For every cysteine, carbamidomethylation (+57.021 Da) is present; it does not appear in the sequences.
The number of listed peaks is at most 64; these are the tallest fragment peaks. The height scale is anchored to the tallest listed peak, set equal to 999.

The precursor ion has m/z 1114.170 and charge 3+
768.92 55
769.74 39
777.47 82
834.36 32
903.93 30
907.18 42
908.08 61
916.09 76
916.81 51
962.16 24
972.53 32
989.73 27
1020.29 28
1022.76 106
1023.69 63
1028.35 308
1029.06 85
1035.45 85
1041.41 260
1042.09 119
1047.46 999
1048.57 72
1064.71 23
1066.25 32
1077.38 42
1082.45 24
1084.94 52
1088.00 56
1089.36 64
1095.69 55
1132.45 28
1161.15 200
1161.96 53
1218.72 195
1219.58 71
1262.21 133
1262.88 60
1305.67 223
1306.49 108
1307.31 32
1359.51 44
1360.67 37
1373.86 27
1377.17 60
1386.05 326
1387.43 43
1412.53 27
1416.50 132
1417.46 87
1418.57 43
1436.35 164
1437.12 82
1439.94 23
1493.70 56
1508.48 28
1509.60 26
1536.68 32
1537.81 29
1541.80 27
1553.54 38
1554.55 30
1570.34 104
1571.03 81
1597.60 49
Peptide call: SLGPNTCSSN[+0.9840]GSSLYFIHGPNLYCYSSIDK at M+1
How sure: 0.75
Other possibilities: SLGPN[+0.9840]TCSSN[+0.9840]GSSLYFIHGPNLYCYSSIDK 0.10
Observed mass: 3339.488 Da (M+1 peak)
Peak assignments, taking the likeliest candidate: y13^2 = 777.47, y27^3 = 1028.35, y8 = 1035.45, y28^3 = 1047.46, y19^2 = 1132.45, y20^2 = 1161.15, y21^2 = 1218.72, y22^2 = 1262.21, y23^2 or b24-H2O^2 = 1305.67, y11 = 1359.51, y11 M+1 = 1360.67, y24^2 = 1386.05, y12 = 1416.50, y12 M+1 = 1417.46, y25^2 = 1436.35, y27^2 = 1541.80, y13 = 1553.54, y13 M+1 = 1554.55, y28^2 = 1570.34

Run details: The digest was prepared with trypsin. Spectra were acquired by CID fragmentation. Expect fragment mass errors of up to 0.5 m/z.